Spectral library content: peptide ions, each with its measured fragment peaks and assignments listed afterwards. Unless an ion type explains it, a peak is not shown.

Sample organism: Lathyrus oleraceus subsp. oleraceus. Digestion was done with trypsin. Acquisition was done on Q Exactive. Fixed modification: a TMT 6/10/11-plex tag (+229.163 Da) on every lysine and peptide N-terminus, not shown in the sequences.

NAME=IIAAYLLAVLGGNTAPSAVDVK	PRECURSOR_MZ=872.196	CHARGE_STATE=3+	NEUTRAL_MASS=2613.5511
(136.076 : 96) [Y immonium]
(157.097 : 21) [int PS-CO]
(185.092 : 36) [int PS]
(198.088 : 19) [int NT-H2O]
(216.098 : 56) [int NT]
(230.170 : 261) [intact tag]
(238.119 : 28) [int APS-H2O]
(256.129 : 33) [int APS]
(315.260 : 31) [a1]
(343.254 : 108) [b1]
(376.275 : 273) [y1]
(456.338 : 61) [b2]
(470.225 : 41) [int PSAVD]
(475.344 : 212) [y2]
(527.377 : 108) [b3]
(590.372 : 107) [y3]
(598.412 : 278) [b4]
(689.441 : 40) [y4]
(761.475 : 733) [b5]
(847.509 : 58) [y6]
(874.562 : 1000) [b6]
(944.563 : 276) [y7]
(987.646 : 309) [b7]
(1058.677 : 51) [b8]
$$$$
Reliability: 0.99

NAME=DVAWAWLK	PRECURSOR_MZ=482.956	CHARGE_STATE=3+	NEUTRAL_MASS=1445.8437
(159.092 : 1000) [W immonium]
(230.129 : 41) [int AW-CO]
(230.170 : 223) [intact tag]
(258.124 : 31) [int AW]
(345.197 : 364) [b1]
(359.249 : 18) [y1-NH3]
(376.276 : 718) [y1]
(416.271 : 195) [a2]
(444.266 : 476) [b2]
(487.308 : 127) [a3]
(489.360 : 645) [y2]
(515.303 : 877) [b3]
(673.387 : 213) [a4]
(675.439 : 142) [y3]
(701.382 : 371) [b4]
(744.423 : 30) [a5]
(746.475 : 40) [y4]
(772.419 : 179) [b5]
$$$$
Reliability: 0.99

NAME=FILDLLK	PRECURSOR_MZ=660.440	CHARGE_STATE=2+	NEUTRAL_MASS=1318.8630
(120.081 : 93) [F immonium]
(230.170 : 1000) [intact tag]
(342.202 : 75) [int ILD]
(349.243 : 283) [a1]
(376.275 : 410) [y1]
(377.238 : 653) [b1]
(462.328 : 118) [a2]
(489.361 : 183) [y2]
(490.323 : 306) [b2]
(575.412 : 18) [a3]
(602.444 : 331) [y3]
(603.406 : 125) [b3]
(717.474 : 111) [y4]
(718.433 : 809) [b4]
(803.522 : 23) [a5]
(830.555 : 179) [y5]
(831.513 : 209) [b5]
(943.638 : 81) [y6]
(944.597 : 102) [b6]
(1319.869 : 544) [precursor]
$$$$
Reliability: 0.95